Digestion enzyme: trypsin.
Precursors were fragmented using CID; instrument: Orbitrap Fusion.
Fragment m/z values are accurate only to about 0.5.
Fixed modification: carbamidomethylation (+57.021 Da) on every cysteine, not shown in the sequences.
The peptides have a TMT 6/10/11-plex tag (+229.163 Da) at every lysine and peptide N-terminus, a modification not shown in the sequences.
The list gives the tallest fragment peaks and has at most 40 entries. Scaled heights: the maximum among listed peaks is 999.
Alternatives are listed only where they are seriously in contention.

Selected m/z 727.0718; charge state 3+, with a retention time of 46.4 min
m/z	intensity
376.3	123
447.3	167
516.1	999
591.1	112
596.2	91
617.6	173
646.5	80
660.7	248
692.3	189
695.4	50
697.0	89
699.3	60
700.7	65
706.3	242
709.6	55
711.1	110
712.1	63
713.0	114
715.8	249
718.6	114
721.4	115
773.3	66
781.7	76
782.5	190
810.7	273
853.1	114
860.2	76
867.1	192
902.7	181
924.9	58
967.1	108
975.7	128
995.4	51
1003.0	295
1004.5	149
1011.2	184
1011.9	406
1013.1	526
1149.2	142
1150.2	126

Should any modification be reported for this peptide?
No, none to report.

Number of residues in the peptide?
It has 13 residues.

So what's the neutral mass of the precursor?
The value is 2178.194 Da, the product of (m/z − 1.00728) and 3.

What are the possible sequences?
TLKNDCEENGLAK [0.99]

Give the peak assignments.
- 376.3: y1
- 447.3: y2
- 617.6: y4
- 924.9: y12 2+
- 516.1: b5 2+
- 596.2: b6 2+
- 660.7: b7 2+
- 810.7: b10 2+
- 867.1: b11 2+
- 902.7: b12 2+
- 721.4: precursor-H2O 3+